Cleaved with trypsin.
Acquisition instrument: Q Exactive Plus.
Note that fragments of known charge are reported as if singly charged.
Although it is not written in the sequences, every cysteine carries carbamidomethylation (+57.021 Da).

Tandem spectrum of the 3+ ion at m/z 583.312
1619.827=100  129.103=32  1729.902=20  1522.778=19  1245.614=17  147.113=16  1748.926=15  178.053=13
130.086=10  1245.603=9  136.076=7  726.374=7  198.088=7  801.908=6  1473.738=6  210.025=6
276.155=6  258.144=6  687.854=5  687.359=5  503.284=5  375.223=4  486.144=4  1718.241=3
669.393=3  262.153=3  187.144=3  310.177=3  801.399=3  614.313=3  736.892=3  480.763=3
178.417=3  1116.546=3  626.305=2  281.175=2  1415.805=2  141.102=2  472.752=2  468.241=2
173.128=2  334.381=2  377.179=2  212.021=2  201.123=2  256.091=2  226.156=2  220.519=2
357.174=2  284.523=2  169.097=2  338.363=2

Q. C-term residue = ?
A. K, lysine.

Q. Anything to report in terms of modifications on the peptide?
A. The answer is no.

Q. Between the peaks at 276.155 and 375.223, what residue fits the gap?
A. A residue mass of 99.068, that of valine (V), matches the observed gap of 99.068.

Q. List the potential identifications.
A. KPASLGREEYIEVEK
ID confidence: very high, 99%

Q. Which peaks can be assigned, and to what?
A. [(129.103, "y1-H2O+"), (130.086, "y1-NH3+"), (136.076, "imm Y"), (141.102, "PA-CO internal"), (147.113, "y1+"), (169.097, "PA internal"), (173.128, "SL-CO internal"), (201.123, "SL internal"), (226.156, "b2+"), (258.144, "y2-H2O+"), (276.155, "y2+"), (375.223, "y3+"), (687.359, "b12++"), (687.854, "b12++ isotope"), (726.374, "y12++"), (736.892, "b13++"), (801.908, "y14-NH3++"), (1522.778, "y13+"), (1619.827, "y14+")]

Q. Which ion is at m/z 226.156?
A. Peak m/z 226.156 -> b2+: the first 2 residues (KP), charge 1+.

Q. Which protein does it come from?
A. Alpha/beta hydrolase fold protein (Fjoh_3736, A5FDH2), residues 30 to 44.